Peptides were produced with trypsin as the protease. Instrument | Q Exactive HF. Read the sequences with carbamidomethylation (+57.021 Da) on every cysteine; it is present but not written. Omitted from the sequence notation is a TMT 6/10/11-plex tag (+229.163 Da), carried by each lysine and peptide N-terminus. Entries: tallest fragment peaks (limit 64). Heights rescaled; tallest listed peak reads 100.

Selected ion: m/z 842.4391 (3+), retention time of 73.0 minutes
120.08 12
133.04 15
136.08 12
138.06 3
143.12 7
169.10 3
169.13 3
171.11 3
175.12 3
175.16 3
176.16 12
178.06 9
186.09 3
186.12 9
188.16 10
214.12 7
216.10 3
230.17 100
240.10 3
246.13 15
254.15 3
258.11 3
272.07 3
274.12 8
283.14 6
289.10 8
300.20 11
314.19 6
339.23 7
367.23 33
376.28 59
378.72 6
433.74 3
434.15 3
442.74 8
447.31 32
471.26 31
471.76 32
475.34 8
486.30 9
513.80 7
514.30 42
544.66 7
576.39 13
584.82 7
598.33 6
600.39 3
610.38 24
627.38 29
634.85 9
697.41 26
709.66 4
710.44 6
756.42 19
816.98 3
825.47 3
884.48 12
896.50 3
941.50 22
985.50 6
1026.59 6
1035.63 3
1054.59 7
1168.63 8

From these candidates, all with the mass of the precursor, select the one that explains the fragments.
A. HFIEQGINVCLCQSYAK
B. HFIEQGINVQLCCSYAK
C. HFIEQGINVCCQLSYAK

HFIEQGINVCLCQSYAK, option A. Matched ions (b and y): 19 for A, 17 for B and 17 for C.

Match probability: 99%
Peak labels: 230.17 intact tag; 376.28 y1; 514.30 b2; 367.23 b1; 471.76 b6^2+ M+1; 447.31 y2; 471.26 b6^2+; 627.38 b3; 697.41 y4; 610.38 y3; 941.50 b6; 756.42 b4; 246.13 int(CL-28); 133.04 C(cam) immonium; 136.08 Y immonium; 884.48 b5; 120.08 F immonium; 186.12 int(NV-28); 486.30 a2; 1168.63 b8; 442.74 b5^2+; 274.12 int(CL); 289.10 int(CQ); 143.12 int(GI-28); 339.23 a1; 584.82 b8^2+; 1054.59 b7; 214.12 int(NV); 1026.59 a7; 378.72 b4^2+; 314.19 b3^2+; 985.50 y6; 433.74 b5-18^2+; 240.10 int(EQ-18); 825.47 y5; 258.11 int(EQ); 186.09 int(QG); 171.11 int(GI); 434.15 int(CLC); 216.10 int(QS)